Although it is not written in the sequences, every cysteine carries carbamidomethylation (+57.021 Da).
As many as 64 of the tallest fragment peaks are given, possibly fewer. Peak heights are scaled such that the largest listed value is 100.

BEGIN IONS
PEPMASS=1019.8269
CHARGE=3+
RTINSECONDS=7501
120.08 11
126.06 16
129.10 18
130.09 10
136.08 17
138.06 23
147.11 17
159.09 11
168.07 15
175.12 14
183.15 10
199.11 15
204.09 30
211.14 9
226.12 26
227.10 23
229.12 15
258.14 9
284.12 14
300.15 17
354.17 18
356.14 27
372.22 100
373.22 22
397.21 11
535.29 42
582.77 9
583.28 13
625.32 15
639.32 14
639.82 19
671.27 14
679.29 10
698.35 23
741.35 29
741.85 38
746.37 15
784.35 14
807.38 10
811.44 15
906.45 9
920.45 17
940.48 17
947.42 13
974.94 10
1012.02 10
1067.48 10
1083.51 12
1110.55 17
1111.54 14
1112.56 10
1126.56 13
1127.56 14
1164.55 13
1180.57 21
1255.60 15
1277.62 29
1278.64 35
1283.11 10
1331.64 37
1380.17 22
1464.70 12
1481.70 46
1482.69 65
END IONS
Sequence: ADLPPPEEEKVEEIPEEWELYYPQK, probability 90%
Calculated mass: 3056.4543 Da | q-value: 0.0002 | From protein: Evolutionarily conserved signaling intermediate in Toll pathway, mitochondrial (Ecsit, Q9QZH6) | Position in protein: 307-331 | Taxon: Mus musculus | Observed mass: 3056.459 Da | Stretches of unproven order: A1-L3, P5-I14, P15-E16, P23-Q24
Marked peaks: y1-18 = 129.10 | y1-17 = 130.09 | Y immonium = 136.08 | y1 = 147.11 | W immonium = 159.09 | y2-17 = 258.14 | b3 = 300.15 | internal-PEE = 356.14 | y3 = 372.22 | b4 = 397.21 | y4 = 535.29 | internal-PPPEEE = 679.29 | y5 = 698.35 | y11^2 = 741.35 | y11^2 13C = 741.85 | internal-PEEWEL = 784.35 | y6 = 811.44 | y7 = 940.48 | y8 = 1126.56 | y8 13C = 1127.56 | b20^2 = 1180.57 | y9 = 1255.60 | y11 = 1481.70 | y11 13C = 1482.69

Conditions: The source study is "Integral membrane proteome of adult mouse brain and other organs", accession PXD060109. Taxon: Mus musculus. Sample conditions: genotype: wild type; material: kidney; extract: integral membrane fraction (carbonate-extracted); time: adult. enzyme=trypsin.